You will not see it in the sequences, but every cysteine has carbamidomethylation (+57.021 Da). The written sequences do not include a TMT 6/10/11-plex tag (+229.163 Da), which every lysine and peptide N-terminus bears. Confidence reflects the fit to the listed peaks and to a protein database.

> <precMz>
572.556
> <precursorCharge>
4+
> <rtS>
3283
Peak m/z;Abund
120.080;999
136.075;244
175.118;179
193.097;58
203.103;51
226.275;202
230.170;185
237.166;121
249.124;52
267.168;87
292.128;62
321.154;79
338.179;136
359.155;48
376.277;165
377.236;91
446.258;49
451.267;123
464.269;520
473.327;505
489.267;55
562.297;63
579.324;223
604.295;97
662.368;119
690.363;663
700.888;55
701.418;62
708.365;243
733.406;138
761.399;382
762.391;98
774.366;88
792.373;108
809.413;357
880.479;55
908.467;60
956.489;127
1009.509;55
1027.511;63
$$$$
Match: MQDTSVSFGYQLDLPK
Match confidence: 0.90
Elemental formula: C97[13C]8H165N21[15N]2O31S | Theoretical neutral mass: 2286.1972 Da | Share of listed intensity explained: 47% | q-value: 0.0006 | Organism: Homo sapiens | Measured neutral mass: 2286.195 Da | Residues whose order the peaks leave open: M1-Q2, T4-S5, V6-L14
Assignments:
- 120.080: Imm-F
- 136.075: Imm-Y
- 230.170: tag ion
- 237.166: y2^2
- 292.128: internal-YQ
- 376.277: y1
- 473.327: y2
- 489.267: b2
- 604.295: b3
- 690.363: y10-NH3^2
- 774.366: b5-H2O
- 792.373: b5

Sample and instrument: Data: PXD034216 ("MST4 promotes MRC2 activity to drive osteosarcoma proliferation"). organism=Homo sapiens. Sample conditions: strain: SaOS-2; material: osteosarcoma cells; tmt mix: MST4 overexpression and empty vector control, three replicates each. Protein digestion was performed with trypsin. Fragmentation was carried out by HCD, with Orbitrap Fusion as the instrument.